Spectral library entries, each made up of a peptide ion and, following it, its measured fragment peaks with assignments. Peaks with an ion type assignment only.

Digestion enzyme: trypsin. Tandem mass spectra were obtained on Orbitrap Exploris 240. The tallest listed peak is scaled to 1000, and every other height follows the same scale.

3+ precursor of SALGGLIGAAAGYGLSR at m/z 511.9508
(159.0765, 194) (b2)
(173.1298, 57) (internal LS-28)
(175.1191, 185) (y1)
(200.1027, 78) (internal GAA)
(201.1233, 67) (internal LS)
(228.1339, 159) (internal LGG)
(245.1244, 100) (y2-17)
(262.1514, 115) (y2)
(272.1599, 62) (b3)
(298.1630, 102) (y5^2+)
(341.2174, 63) (internal LGGL)
(368.1930, 64) (b5-18)
(432.2567, 519) (y4)
(471.2939, 103) (a6)
(481.2782, 114) (b6-18)
(499.2890, 117) (b6)
(595.3195, 237) (y5)
(612.3764, 54) (b7)
(651.3817, 81) (b8-18)
(652.3406, 1000) (y6)
(669.3924, 76) (b8)
(722.4154, 156) (b9-18)
(723.3766, 570) (y7)
(740.4260, 85) (b9)
(794.4119, 317) (y8)
(865.4512, 121) (y9)
(922.4709, 506) (y10)
(1035.5632, 99) (y11)
P(correct): 99%